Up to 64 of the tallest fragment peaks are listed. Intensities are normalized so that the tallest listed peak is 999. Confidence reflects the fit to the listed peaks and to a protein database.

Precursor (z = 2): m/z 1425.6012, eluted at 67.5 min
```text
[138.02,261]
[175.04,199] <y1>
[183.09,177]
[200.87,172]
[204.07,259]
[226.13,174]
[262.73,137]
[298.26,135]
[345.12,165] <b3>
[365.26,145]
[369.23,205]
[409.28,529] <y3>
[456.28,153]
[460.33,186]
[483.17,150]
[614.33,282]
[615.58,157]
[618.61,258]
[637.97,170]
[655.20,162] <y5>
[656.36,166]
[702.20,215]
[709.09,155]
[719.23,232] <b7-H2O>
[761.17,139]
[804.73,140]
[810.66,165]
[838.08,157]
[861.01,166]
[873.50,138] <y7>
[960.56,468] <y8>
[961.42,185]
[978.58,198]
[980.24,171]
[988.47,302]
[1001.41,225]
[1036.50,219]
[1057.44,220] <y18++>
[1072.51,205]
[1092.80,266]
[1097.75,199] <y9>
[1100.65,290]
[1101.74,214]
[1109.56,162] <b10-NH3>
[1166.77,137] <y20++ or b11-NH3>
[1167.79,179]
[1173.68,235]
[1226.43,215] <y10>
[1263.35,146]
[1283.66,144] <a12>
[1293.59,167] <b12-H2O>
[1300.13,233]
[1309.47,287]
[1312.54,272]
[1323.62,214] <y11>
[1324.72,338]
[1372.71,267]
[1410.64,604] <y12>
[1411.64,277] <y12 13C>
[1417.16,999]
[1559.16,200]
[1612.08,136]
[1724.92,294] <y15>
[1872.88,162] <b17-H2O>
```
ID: SEQSSMSIEFGQESPEHSFAMDFSR [very strong]
Mods: none
Formula: C120H176N32O45S2
Theoretical neutral mass: 2849.1909 Da
Error: -1.1 ppm
Matched intensity: 32%
Bonds covered: 12 of 24
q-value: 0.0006

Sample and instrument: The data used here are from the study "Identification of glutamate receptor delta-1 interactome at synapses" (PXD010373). This sample is of Mus musculus origin. Sample details: strain: Swiss; material: brain synaptic membrane fraction; time: postnatal day 15; extract: immunoprecipitation, on-bead tryptic digest. Proteins were digested with trypsin. Note that the data were acquired on Orbitrap Fusion Lumos with HCD fragmentation. Expect fragment mass errors of up to 0.5 m/z.